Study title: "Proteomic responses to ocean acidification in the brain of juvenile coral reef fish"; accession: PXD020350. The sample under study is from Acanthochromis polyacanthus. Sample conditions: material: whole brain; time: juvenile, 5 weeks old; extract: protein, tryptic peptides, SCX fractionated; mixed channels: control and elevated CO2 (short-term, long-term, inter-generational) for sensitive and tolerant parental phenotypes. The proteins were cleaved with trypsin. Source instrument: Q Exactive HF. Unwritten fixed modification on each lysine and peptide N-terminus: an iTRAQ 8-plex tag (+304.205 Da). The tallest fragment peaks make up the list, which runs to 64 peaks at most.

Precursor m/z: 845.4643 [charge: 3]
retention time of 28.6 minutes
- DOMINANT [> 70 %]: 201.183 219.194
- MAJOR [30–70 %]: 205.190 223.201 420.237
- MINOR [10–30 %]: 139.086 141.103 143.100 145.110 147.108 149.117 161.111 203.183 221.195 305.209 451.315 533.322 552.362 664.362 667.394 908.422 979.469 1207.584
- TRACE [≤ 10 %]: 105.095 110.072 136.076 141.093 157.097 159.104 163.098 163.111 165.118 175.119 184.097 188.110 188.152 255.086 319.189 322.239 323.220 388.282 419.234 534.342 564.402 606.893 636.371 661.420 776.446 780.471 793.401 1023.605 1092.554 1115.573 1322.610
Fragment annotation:
y1 +K: 451.32
y2 +T: 552.36
y3 +D: 667.39
y4 +L: 780.47
y5++ +K: 606.89
b1 +D: 420.24
b2 +I: 533.32
b3 +M: 664.36
b4 +E: 793.40
b5 +D: 908.42
b6 +A: 979.47
b7 +I: 1092.55
b8 +D: 1207.58
b9 +D: 1322.61
a3: 636.37
int DKL: 661.42
int IDDK: 776.45
ID: DIMEDAIDDKLDTK, probability 0.99
Calculated mass: 2533.3713 Da
Precursor error: -0.1 ppm
Measured neutral mass: 2533.371 Da
Order not fixed by the main ion series: none